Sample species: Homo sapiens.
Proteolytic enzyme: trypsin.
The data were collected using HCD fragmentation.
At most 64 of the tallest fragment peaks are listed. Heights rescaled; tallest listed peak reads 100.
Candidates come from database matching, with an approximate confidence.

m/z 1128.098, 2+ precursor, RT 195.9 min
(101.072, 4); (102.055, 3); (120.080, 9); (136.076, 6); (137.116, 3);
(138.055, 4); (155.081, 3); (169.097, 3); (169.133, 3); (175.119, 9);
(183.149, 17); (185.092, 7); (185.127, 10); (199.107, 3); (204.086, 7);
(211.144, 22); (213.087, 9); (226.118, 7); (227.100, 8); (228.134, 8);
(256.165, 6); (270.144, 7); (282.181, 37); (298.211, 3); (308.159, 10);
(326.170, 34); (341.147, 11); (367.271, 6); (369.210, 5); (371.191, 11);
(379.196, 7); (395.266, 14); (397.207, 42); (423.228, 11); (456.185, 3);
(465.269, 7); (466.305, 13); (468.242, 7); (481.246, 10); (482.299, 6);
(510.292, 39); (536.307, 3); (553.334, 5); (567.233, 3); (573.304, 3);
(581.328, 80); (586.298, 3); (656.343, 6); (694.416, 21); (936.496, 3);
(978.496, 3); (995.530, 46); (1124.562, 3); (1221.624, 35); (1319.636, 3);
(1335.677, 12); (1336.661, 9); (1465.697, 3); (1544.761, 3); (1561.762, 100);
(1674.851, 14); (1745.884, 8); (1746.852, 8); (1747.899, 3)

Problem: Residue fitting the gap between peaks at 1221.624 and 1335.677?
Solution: Observed 114.053, residue mass 114.043, matched to asparagine (N).

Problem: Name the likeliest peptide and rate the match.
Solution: {"DPLALALPENPEPGAALYTFR": "confident, 99%"}

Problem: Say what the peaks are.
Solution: 175.119 (y1), 586.298 (y4), 995.530 (y9), 1124.562 (y10), 1221.624 (y11), 1335.677 (y12), 1561.762 (y14), 1674.851 (y15), 1745.884 (y16), 213.087 (b2), 326.170 (b3), 397.207 (b4), 510.292 (b5), 581.328 (b6), 694.416 (b7), 978.496 (y9-NH3), 308.159 (b3-H2O), 379.196 (b4-H2O), 185.092 (a2), 369.210 (a4), 482.299 (a5), 553.334 (a6), 155.081 (internal PG), 183.149 (internal PL-CO), 185.127 (internal LA), 199.107 (internal PE-CO), 211.144 (internal PL), 226.118 (internal PGA), 227.100 (internal PE), 256.165 (internal ALA), 282.181 (internal PLA), 298.211 (internal LAL), 341.147 (internal PEN), 395.266 (internal PLAL), 466.305 (internal PLALA), 573.304 (internal PGAALY), 102.055 (immonium E), 120.080 (immonium F), 136.076 (immonium Y)

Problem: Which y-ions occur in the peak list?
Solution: y1, y4, y9, y10, y11, y12, y14, y15 and y16.

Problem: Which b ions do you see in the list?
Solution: b2, b3, b4, b5, b6 and b7.

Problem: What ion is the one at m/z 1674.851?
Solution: m/z 1674.851 is labelled y15, which refers to the last 15 residues (LPENPEPGAALYTFR), charge 1+.

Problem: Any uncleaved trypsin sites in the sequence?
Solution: None present.